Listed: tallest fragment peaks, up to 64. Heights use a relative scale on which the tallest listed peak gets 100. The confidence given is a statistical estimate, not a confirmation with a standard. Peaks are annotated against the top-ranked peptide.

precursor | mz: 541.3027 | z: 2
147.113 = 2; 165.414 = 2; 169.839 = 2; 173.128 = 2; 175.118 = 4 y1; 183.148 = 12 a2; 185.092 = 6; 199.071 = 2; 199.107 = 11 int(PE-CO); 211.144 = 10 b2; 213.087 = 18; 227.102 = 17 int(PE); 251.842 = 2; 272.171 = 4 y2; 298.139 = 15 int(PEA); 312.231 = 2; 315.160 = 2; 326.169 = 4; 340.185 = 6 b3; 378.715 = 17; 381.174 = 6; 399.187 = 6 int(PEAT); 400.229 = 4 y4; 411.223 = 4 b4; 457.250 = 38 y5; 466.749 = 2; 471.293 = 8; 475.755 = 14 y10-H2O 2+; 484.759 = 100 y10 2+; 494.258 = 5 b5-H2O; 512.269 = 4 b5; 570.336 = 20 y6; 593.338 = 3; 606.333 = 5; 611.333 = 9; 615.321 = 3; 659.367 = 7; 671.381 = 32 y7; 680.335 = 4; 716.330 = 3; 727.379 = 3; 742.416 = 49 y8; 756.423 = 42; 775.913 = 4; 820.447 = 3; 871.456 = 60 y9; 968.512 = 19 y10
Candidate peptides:
1. LPEATLGGAPR [0.75]
2. LPEATIGGAPR [0.25]
Precursor neutral mass: 1080.591 Da

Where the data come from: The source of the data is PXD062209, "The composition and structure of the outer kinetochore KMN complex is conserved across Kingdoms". The sample analysed here came from Arabidopsis thaliana. Experimental condition: material: cell suspension culture; extract: GSrhino affinity purification, on-bead digest. Digestion: trypsin. Spectrometer: Q Exactive.